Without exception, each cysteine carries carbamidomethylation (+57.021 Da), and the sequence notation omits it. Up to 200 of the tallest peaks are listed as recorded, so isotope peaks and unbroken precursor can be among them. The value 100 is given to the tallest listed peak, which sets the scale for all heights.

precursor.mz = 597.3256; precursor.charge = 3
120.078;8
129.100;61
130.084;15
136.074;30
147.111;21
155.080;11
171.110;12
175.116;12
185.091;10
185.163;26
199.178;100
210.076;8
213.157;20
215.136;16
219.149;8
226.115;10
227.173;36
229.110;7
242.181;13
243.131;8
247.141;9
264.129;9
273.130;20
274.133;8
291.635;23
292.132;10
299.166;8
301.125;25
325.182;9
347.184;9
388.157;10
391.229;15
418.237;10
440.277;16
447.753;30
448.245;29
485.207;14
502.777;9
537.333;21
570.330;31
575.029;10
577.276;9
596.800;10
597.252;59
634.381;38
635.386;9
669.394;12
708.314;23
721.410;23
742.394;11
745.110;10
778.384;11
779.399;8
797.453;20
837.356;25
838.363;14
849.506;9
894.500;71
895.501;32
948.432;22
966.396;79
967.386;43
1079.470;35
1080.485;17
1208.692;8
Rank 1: HYSPPPVYKSPPPPVK
Estimated confidence: 99%
Molecular formula: C87H128N20O21
Calculated mass: 1788.9563 Da
Mass error: -0.7 ppm
Share of listed intensity explained: 28%
Bonds covered: 11 of 15
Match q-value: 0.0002
Residues whose order the peaks leave open: H1-Y2, P6-V7, P13-V15
Fragment ions:
y1-H2O+: 129.100
y1-NH3+: 130.084
Y immonium: 136.074
y1+: 147.111
a2+: 273.130
a2+ M+1: 274.133
b5++: 291.635
b2+: 301.125
b3+: 388.157
int. VYK: 391.229
y4+: 440.277
b4+: 485.207
y5+: 537.333
y6+: 634.381
y6+ M+1: 635.386
y7+: 721.410
b7+: 778.384
y8+: 849.506
y11+: 1208.692
Looks chimeric with: ILEEMETAEK (2+, m/z 596.79): b2+ 227.173, y5+ 577.276, y6+ 708.314, y7+ 837.356, y8+ 966.396

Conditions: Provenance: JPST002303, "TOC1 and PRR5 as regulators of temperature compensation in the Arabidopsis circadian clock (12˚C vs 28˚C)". Sample organism: Arabidopsis thaliana. The digestion used trypsin. Fragmentation: HCD; instrument: Orbitrap Exploris 480.